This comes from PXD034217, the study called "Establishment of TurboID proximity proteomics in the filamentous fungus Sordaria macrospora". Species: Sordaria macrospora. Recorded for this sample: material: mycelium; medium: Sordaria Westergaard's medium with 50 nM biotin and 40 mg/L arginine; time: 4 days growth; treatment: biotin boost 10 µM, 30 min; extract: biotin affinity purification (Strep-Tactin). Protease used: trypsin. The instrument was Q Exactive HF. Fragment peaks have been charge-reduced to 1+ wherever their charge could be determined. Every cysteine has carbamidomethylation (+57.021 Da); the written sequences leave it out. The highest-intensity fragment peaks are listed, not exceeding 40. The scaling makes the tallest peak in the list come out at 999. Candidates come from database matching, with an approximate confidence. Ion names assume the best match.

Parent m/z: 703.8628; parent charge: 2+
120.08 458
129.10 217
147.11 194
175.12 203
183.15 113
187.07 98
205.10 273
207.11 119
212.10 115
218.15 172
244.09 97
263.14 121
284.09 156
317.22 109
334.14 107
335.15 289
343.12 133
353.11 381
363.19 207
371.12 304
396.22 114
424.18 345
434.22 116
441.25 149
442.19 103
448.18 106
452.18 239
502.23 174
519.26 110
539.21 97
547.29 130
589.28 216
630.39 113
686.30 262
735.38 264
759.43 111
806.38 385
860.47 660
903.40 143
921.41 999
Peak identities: y1 (147.11), y2 (218.15), y3 (317.22), y6 (630.39), y7 (759.43), y8 (860.47), b2 (205.10), b3 (334.14), b4 (448.18), y1-H2O (129.10), immonium F (120.08)
ID: FGENVTEAELVAK
Estimated probability: 99%
Mods: none | Error: +1.5 ppm | Share of listed intensity explained: 29% | Backbone bonds with an ion: 9 of 12 | Protein's organism: Sordaria macrospora | Observed mass: 1405.711 Da